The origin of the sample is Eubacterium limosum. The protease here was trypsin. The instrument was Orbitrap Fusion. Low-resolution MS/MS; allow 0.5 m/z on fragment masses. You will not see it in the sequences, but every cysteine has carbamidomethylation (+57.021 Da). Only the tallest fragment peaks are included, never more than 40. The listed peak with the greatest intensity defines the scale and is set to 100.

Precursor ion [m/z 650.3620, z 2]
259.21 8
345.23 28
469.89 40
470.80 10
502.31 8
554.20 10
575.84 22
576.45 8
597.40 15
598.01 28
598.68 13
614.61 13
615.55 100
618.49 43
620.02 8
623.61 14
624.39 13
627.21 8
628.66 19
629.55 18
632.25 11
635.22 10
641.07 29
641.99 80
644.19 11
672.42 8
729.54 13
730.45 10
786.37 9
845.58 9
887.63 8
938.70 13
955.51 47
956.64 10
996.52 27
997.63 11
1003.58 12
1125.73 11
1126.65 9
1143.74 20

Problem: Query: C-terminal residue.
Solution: The residue is arginine (R).

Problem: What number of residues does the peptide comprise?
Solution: 11 residues in total.

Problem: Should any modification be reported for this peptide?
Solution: No, nothing to report.

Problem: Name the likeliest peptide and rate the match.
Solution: RFPIQSPELGR
Conf.: confident
Other candidates: n/a

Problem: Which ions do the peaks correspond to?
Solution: 345.23 -> y3, 729.54 -> b6, 786.37 -> y7, 955.51 -> b8, 956.64 -> b8 isotope, 996.52 -> y9, 997.63 -> y9 isotope, 1125.73 -> b10, 1126.65 -> b10 isotope, 1143.74 -> y10

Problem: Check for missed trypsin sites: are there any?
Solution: The sequence shows 1: after R1.

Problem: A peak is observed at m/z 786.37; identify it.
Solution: You are looking at y7 at m/z 786.37, which corresponds to the last 7 residues (QSPELGR), charge 1+.

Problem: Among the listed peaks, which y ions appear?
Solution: y3, y7, y9 and y10.

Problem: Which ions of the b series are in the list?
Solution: b6, b8 and b10.